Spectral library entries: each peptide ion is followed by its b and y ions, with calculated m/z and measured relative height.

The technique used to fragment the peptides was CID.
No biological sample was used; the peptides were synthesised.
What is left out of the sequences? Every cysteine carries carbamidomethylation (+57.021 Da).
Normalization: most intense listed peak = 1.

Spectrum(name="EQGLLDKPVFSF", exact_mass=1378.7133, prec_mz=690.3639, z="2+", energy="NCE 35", MZ=[253.118, 258.108, 315.130, 392.714, 400.187, 428.214, 441.240, 499.255, 533.303, 541.298, 561.813, 564.308, 596.308, 607.824, 625.843, 656.325, 724.403, 784.420, 839.430, 881.473, 952.514, 980.541, 1065.598, 1122.619, 1127.609, 1214.642], rel_int=[0.260, 0.030, 0.020, 0.010, 0.190, 0.080, 0.030, 0.020, 0.040, 0.160, 0.050, 0.070, 0.230, 0.320, 0.140, 0.180, 0.250, 0.090, 0.650, 0.060, 1.000, 0.270, 0.030, 0.150, 0.270, 0.040], label=["y2", "b2", "b3", "b7++", "y3", "b4", "b8++", "y4", "y9++", "b5", "y10++", "b10++", "y5", "b11++", "y11++", "b6", "y6", "b7", "y7", "b8", "y8", "b9", "y9", "y10", "b10", "b11"])

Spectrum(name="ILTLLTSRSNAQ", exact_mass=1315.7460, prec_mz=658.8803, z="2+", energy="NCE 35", MZ=[218.114, 227.175, 328.223, 332.156, 419.188, 441.307, 493.306, 495.272, 545.796, 550.327, 554.391, 575.290, 585.846, 602.338, 742.471, 763.369, 876.453, 898.572, 985.604, 989.537, 1090.585, 1099.647, 1170.684], rel_int=[0.123, 0.077, 0.138, 0.092, 0.154, 0.261, 0.046, 0.046, 0.338, 0.092, 0.415, 0.323, 0.477, 0.092, 0.062, 1.000, 0.385, 0.508, 0.261, 0.154, 0.231, 0.446, 0.984], label=["y2", "b2", "b3", "y3", "y4", "b4", "b9++", "y9++", "y10++", "b10++", "b5", "y5", "b11++", "y11++", "b7", "y7", "y8", "b8", "b9", "y9", "y10", "b10", "b11"])

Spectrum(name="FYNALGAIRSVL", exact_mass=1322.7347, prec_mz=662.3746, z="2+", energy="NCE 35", MZ=[474.303, 496.219, 547.293, 587.388, 588.840, 596.827, 609.303, 715.446, 828.530, 1006.547, 1013.610], rel_int=[0.231, 0.154, 0.154, 0.692, 0.461, 1.000, 0.308, 0.615, 0.231, 0.154, 0.077], label=["y4", "b4", "b10++", "y5", "y11++", "b11++", "b5", "y7", "y8", "b9", "y10"])

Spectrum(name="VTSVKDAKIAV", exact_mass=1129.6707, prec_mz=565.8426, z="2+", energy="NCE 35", MZ=[189.123, 201.123, 251.173, 258.163, 288.155, 302.207, 351.195, 372.734, 387.224, 415.243, 422.269, 430.302, 465.785, 471.785, 501.340, 507.303, 515.319, 516.308, 616.366, 630.346, 701.383, 744.461, 829.478, 843.530, 930.562, 942.562, 1013.599, 1031.609], rel_int=[0.103, 0.138, 0.034, 0.017, 0.034, 0.069, 0.052, 0.034, 0.190, 0.069, 0.138, 0.241, 0.586, 0.655, 0.500, 0.811, 0.310, 1.000, 0.241, 0.396, 0.276, 0.345, 0.431, 0.172, 0.241, 0.396, 0.103, 0.017], label=["y2", "b2", "y5++", "b5++", "b3", "y3", "b7++", "y7++", "b4", "b8++", "y8++", "y4", "y9++", "b9++", "y5", "b10++", "b5", "y10++", "y6", "b6", "b7", "y7", "b8", "y8", "y9", "b9", "b10", "y10"])

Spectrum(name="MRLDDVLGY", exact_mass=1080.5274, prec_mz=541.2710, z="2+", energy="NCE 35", MZ=[182.081, 239.103, 288.149, 352.187, 401.233, 422.223, 450.734, 451.255, 475.751, 516.260, 631.287, 681.309, 730.355, 794.393, 843.439, 900.461, 950.494], rel_int=[0.288, 0.488, 0.038, 0.175, 0.050, 0.062, 0.288, 0.112, 0.012, 0.025, 0.062, 0.025, 0.337, 0.062, 1.000, 0.488, 0.012], label=["y1", "y2", "b2", "y3", "b3", "b7++", "b8++", "y4", "y8++", "b4", "b5", "y6", "b6", "y7", "b7", "b8", "y8"])